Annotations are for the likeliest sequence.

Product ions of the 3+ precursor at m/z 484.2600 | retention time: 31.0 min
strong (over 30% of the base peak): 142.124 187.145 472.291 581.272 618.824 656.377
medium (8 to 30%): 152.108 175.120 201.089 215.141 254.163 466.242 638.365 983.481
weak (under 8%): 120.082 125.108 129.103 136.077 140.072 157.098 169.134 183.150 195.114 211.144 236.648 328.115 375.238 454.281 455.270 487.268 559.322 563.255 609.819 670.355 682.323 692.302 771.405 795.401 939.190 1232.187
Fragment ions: 175.120: y1, 375.238: y3, 472.291: y4, 236.648: y4^2, 559.322: y5, 656.377: y6, 771.405: y7, 983.481: y9, 618.824: y11^2, 215.141: b2, 795.401: b7, 454.281: y4-H2O, 455.270: y4-NH3, 638.365: y6-H2O, 609.819: y11-H2O^2, 187.145: a2, 183.150: int PL-CO, 211.144: int PL, 254.163: int PR, 328.115: int PDD, 466.242: int PRPD, 581.272: int PRPDD
Sequence: LTPRPDDPSPLSR - 99%
Modifications: none; Chemical formula: C62H103N19O21; Calculated mass: 1449.7576 Da; Share of listed intensity explained: 80%; Backbone bonds with an ion: 8 of 12; Protein match: N-acetylgalactosaminyltransferase 7 (GALNT7, Q86SF2); Residues: 28-40; Species: Homo sapiens; Measured neutral mass: 1449.758 Da; Residues whose order the peaks leave open: L1-T2, P3-R4, P5-D6, L11-S12

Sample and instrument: The material is from Homo sapiens. How were the ions fragmented? By HCD.